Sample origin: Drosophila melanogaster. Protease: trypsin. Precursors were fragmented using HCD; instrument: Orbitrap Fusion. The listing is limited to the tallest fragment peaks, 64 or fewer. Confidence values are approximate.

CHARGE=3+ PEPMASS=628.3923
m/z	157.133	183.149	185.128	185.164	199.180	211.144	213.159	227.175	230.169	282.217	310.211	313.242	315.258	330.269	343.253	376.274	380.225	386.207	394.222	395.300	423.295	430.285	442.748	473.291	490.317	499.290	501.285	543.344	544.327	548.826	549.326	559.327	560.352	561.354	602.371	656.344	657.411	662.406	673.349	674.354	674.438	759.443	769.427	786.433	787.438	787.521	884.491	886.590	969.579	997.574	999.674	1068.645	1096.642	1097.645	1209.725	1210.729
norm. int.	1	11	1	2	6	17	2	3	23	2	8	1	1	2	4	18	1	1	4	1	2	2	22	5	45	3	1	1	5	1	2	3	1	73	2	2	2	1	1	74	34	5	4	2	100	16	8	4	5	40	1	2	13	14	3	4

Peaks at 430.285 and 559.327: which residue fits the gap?
The step is 129.042; glutamate (E) has residue mass 129.043 and matches it.

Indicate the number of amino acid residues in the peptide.
It has 13 residues.

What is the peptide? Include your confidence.
(tmt)-LSEDIPLVLIANK(tmt), near certain

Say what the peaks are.
157.133 int(IA-28), 183.149 int(IP-28), 185.128 int(IA), 185.164 int(LV-28), 199.180 int(LI-28), 211.144 int(IP), 213.159 int(LV), 227.175 int(LI), 230.169 intact tag, 310.211 int(PLV), 315.258 a1, 343.253 b1, 376.274 y1, 423.295 int(IPLV), 430.285 b2, 473.291 y2-17, 490.317 y2, 543.344 y3-18, 544.327 y3-17, 559.327 b3, 561.354 y3, 656.344 b4-18, 657.411 y4-17, 674.354 b4, 674.438 y4, 759.443 a5, 769.427 b5-18, 787.438 b5, 787.521 y5, 884.491 b6, 886.590 y6, 969.579 a7, 997.574 b7, 999.674 y7, 1068.645 a8, 1096.642 b8, 1097.645 b8 M+1, 1209.725 b9, 1210.729 b9 M+1

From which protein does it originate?
small monomeric GTPase (Ric, Q8MT34), residues 161 to 173.

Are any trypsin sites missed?
No missed sites.